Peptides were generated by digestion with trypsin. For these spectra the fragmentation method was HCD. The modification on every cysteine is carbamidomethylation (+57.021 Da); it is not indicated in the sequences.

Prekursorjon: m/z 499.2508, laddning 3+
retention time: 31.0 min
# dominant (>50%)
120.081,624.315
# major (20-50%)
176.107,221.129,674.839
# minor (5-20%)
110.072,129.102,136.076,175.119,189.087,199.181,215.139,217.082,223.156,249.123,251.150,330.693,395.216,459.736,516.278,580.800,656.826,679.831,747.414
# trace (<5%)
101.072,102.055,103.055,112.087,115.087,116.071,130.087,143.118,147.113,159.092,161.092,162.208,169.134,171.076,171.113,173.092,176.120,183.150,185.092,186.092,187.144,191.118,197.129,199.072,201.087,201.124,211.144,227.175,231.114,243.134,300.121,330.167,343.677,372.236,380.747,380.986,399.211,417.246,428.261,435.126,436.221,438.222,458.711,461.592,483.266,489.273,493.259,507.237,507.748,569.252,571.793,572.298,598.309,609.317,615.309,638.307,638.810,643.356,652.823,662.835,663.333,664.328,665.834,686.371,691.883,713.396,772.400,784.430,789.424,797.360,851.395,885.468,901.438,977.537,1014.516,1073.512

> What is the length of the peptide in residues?
Its length is 12 residues.

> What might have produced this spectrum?
  FTSELEESRLER | confident

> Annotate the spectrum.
[(624.32, "y(10)²⁺"), (120.08, "Imm-F"), (674.84, "y(11)²⁺"), (221.13, "a(2)"), (516.28, "y(8)²⁺"), (175.12, "y(1)"), (249.12, "b(2)"), (580.80, "y(9)²⁺"), (330.69, "y(5)²⁺"), (459.74, "y(7)²⁺"), (215.14, "int EL-CO"), (217.08, "int SE"), (395.22, "y(6)²⁺"), (189.09, "int TS"), (231.11, "b(2)-H2O"), (615.31, "y(10)-H2O²⁺"), (102.06, "Imm-E"), (643.36, "y(5)-NH3"), (665.83, "y(11)-H2O²⁺"), (901.44, "y(7)-NH3"), (171.08, "int TS-H2O"), (243.13, "int EL"), (572.30, "y(9)-H2O²⁺ iso1"), (772.40, "y(6)-NH3"), (571.79, "y(9)-H2O²⁺"), (1014.52, "y(8)-NH3"), (112.09, "Imm-R-NH3"), (417.25, "y(3)"), (789.42, "y(6)"), (199.07, "int SE-H2O"), (330.17, "int SEL"), (161.09, "int TS-CO")]